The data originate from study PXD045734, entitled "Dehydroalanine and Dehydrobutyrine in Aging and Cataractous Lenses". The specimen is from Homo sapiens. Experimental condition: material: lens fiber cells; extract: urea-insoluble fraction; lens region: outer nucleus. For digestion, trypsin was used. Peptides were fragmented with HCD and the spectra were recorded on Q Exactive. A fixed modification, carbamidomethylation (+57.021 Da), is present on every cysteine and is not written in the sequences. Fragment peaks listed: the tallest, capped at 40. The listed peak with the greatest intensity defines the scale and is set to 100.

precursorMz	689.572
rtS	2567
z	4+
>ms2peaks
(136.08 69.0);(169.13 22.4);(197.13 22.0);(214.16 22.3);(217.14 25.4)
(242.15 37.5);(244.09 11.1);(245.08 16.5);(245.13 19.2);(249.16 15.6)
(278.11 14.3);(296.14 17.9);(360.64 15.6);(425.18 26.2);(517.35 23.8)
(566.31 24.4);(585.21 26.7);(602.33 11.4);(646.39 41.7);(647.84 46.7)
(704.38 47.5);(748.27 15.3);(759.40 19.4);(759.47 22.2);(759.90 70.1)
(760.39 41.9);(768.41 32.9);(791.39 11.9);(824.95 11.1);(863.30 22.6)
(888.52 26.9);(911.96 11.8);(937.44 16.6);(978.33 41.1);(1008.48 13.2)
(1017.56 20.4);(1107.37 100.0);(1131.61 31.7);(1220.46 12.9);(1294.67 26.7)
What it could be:
1. SAHECYDDEIQLYNEQ(deam)IETLRK - 0.98
Modifications: deamidation on Q16
Calculated monoisotopic mass: 2754.2443 Da
Matched intensity: 79%
Cleavages seen: 16 of 21
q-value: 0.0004
Source protein: Filensin (BFSP1, Q12934)
Organism: Homo sapiens
Stretches of unproven order: S1-H3, T19-K22
Peak identities: b9 = 1107.37; y12-NH3^2 = 759.90; Y immonium = 136.08; y11^2 = 704.38; y10^2 = 647.84; y5 = 646.39; b8 = 978.33; int(IQ) = 242.15; y12^2 = 768.41; y9 = 1131.61; y7 = 888.52; b5 = 585.21; y10 = 1294.67; b4 = 425.18; y9^2 = 566.31; y4 = 517.35; b7 = 863.30; int(IQ-CO) = 214.16; y6 = 759.47; y8 = 1017.56; y12-H2O^2 = 759.40; b3 = 296.14; int(DE) = 245.08; b6 = 748.27; int(YN) = 278.11; b10 = 1220.46; int(NE) = 244.09; y13^2 = 824.95